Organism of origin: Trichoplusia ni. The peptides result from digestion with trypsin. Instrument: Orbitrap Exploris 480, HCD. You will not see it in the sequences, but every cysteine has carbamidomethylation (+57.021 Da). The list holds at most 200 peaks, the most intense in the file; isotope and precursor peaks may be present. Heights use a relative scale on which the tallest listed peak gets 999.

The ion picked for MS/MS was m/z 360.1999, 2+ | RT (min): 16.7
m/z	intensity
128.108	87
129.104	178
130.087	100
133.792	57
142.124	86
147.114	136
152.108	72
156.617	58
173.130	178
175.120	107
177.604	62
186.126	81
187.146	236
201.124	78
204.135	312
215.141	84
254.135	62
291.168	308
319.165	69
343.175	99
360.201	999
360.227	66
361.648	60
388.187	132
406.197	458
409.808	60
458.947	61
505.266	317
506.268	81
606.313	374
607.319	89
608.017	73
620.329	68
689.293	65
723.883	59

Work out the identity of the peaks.
m/z 360.201: precursor^2
m/z 406.197: y4
m/z 606.313: y6
m/z 505.266: y5
m/z 204.135: y2
m/z 291.168: y3
m/z 187.146: a2
m/z 129.104: y1-H2O
m/z 173.130: internal-TV-CO
m/z 147.114: y1
m/z 388.187: y4-H2O
m/z 130.087: y1-NH3
m/z 607.319: y6 iso1
m/z 215.141: b2
m/z 186.126: y2-H2O
m/z 506.268: y5 iso1
m/z 201.124: internal-TV

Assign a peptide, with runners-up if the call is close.
1. LTVDSGK | 99%

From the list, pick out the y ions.
y1, y2, y3, y4, y5 and y6.

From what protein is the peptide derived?
Uncharacterized protein LOC113496134 (LOC113496134, A0A7E5VRY9), residues 1033 to 1039.

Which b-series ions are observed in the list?
b2.